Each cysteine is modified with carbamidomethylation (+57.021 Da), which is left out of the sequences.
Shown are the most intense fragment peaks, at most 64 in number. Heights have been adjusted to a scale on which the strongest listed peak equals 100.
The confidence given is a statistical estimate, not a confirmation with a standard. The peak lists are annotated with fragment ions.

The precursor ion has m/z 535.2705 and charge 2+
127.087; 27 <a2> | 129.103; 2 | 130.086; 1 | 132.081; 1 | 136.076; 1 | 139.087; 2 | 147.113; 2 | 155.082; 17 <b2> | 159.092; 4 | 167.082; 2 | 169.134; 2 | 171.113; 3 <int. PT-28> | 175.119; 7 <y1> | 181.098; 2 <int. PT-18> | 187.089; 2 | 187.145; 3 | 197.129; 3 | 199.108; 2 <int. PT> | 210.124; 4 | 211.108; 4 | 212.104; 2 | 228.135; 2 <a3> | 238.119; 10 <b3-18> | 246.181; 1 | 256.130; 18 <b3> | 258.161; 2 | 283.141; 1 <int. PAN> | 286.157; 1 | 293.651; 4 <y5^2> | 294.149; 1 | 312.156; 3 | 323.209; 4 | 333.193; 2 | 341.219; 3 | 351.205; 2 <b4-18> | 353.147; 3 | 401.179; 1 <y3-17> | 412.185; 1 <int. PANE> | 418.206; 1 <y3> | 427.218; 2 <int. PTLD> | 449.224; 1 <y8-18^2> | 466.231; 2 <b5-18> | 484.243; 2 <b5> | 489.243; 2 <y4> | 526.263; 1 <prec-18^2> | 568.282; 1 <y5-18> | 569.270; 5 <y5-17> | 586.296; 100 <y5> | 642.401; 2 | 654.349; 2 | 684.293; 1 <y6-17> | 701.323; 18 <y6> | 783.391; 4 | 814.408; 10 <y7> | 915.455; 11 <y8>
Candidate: GPTLDPANER (0.99)
Modifications: none
Theoretical neutral mass: 1068.5200 Da
Precursor error: +6.0 ppm
Bond coverage: 7 of 9
Cleavage: one end was not made by the enzyme
Residues the ladder does not order: G1-P2, N8-E9

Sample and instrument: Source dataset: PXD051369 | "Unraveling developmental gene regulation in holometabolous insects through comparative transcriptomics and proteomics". Species sampled: Bombyx mori. Experimental condition: material: whole animal; time: pupa, day 3 post-pupation; stage: pupa. Proteolysis was carried out with trypsin. Precursors were fragmented using HCD; instrument: Orbitrap Exploris 480.